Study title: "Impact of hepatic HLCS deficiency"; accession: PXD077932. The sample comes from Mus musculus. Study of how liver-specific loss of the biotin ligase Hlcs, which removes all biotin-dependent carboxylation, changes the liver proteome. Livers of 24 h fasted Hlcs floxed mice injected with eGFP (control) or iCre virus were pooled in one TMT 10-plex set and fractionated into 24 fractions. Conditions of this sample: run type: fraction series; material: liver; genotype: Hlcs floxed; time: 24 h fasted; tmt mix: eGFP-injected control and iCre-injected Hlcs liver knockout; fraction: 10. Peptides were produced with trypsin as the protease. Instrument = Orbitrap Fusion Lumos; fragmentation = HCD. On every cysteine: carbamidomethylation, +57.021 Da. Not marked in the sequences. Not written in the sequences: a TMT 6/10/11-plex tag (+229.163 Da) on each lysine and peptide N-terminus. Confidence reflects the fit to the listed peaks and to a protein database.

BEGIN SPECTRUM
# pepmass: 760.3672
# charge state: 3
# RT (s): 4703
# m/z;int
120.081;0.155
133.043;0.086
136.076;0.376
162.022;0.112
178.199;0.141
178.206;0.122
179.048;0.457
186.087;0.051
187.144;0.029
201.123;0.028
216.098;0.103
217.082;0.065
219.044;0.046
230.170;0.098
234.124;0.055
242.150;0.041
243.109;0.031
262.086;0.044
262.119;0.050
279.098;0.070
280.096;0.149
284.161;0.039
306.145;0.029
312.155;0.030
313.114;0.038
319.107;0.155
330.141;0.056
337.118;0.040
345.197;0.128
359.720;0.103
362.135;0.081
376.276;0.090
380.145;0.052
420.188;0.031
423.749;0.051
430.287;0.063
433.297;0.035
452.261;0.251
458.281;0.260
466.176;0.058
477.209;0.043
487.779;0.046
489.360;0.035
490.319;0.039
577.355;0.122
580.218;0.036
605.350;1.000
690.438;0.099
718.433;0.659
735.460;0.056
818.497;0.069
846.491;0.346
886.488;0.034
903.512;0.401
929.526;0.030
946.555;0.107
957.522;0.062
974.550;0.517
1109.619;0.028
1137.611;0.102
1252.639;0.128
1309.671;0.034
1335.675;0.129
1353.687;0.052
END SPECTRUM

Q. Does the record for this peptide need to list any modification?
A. Nope.

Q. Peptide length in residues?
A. It has 18 residues.

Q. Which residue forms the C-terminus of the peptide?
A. C, cysteine.

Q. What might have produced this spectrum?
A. DLFLQGAYDTISQNFGTC - very strong

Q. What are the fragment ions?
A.
120.081: Imm-F
133.043: Imm-C(cam)
136.076: Imm-Y
179.048: y1
186.087: internal QG
201.123: internal IS
216.098: internal SQ
217.082: internal DT
230.170: tag ion
234.124: internal NF-CO
242.150: internal LQ
243.109: internal QN
262.086: y2-H2O
262.119: internal NF
279.098: internal YD
280.096: y2
306.145: internal FGT
319.107: y3-H2O
330.141: internal SQN
337.118: y3
345.197: b1
362.135: internal YDT-H2O
380.145: internal YDT
420.188: internal QGAY
430.287: a2
458.281: b2
466.176: y4-H2O
477.209: internal SQNF
577.355: a3
580.218: y5-H2O
605.350: b3
690.438: a4
718.433: b4
818.497: a5
846.491: b5
886.488: b6-NH3
903.512: b6
946.555: a7
957.522: b7-NH3
974.550: b7
1109.619: a8
1137.611: b8
1252.639: b9
1335.675: b10-H2O
1353.687: b10

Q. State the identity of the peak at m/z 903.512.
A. That peak, m/z 903.512, is b6: the first 6 residues (DLFLQG), charge 1+.

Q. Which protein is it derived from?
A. Dipeptidyl peptidase 2 (Dpp7, Q9ET22), residues 239 to 256.